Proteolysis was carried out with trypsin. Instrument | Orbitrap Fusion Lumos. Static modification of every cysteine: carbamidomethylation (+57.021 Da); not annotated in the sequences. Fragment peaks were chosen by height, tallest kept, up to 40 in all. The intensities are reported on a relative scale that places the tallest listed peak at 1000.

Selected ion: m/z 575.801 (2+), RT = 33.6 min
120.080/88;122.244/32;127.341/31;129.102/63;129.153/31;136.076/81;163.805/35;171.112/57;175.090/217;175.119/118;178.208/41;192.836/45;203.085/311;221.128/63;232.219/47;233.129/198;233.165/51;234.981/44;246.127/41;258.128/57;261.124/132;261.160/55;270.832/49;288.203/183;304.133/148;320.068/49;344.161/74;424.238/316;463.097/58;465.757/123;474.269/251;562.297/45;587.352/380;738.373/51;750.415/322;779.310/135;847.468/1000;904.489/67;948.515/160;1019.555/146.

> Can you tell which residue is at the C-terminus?
Residue: arginine (R).

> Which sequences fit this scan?
MATPYLGEIR 99%

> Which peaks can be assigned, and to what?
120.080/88 ?;122.244/32 ?;127.341/31 ?;129.102/63 ?;129.153/31 ?;136.076/81 imm. Y;163.805/35 ?;171.112/57 internal-LG;175.090/217 a2;175.119/118 y1;178.208/41 ?;192.836/45 ?;203.085/311 b2;221.128/63 ?;232.219/47 ?;233.129/198 internal-PY-CO;233.165/51 ?;234.981/44 ?;246.127/41 ?;258.128/57 ?;261.124/132 internal-PY;261.160/55 ?;270.832/49 ?;288.203/183 y2;304.133/148 b3;320.068/49 ?;344.161/74 ?;424.238/316 y7 2+;463.097/58 ?;465.757/123 y8-H2O 2+;474.269/251 y4;562.297/45 ?;587.352/380 y5;738.373/51 ?;750.415/322 y6;779.310/135 ?;847.468/1000 y7;904.489/67 ?;948.515/160 y8;1019.555/146 y9.